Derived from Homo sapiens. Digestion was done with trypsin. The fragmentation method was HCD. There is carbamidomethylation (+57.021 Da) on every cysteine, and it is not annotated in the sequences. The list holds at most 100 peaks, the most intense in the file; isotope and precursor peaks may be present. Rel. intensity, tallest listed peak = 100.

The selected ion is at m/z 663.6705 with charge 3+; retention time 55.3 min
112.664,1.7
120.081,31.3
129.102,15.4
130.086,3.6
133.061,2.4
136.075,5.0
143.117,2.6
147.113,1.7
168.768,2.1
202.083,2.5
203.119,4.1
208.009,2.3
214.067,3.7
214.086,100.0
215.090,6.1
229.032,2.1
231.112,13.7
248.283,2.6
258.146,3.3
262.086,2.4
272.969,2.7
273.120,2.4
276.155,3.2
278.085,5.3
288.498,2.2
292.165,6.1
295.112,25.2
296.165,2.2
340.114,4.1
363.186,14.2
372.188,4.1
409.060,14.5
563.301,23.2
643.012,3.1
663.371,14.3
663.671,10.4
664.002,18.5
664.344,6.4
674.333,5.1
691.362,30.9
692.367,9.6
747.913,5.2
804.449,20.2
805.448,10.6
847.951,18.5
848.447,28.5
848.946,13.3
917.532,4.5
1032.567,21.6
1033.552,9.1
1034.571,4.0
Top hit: FM[+15.9949]NSAVYKDLLQSLSEK
Confidence: 0.99
Elemental formula: C88H141N21O29S
Precursor mass error: -1.4 ppm
Share of listed intensity explained: 63%
Source protein: Regulator of G-protein signaling 20 (RGS20, O76081)
Location: 368-384
Taxon: Homo sapiens
Order not fixed by the main ion series: F1-M2, N3-K8, S13-L14
Fragment ions:
- Imm-F, 120.081
- y1-H2O, 129.102
- y1-NH3, 130.086
- Imm-Y, 136.075
- y1, 147.113
- internal NS, 202.083
- b2-CH4SO, 231.112
- y2-H2O, 258.146
- internal M[+15.9949]N, 262.086
- internal NSA, 273.120
- y2, 276.155
- internal YK, 292.165
- b2, 295.112
- y3, 363.186
- internal NSAV, 372.188
- y5, 563.301
- prec³⁺, 663.671
- prec³⁺+i, 664.002
- y6-NH3, 674.333
- y6, 691.362
- y6+i, 692.367
- y7, 804.449
- y7+i, 805.448
- y15²⁺, 847.951
- y15²⁺+i, 848.447
- y15²⁺+2i, 848.946
- y8, 917.532
- y9, 1032.567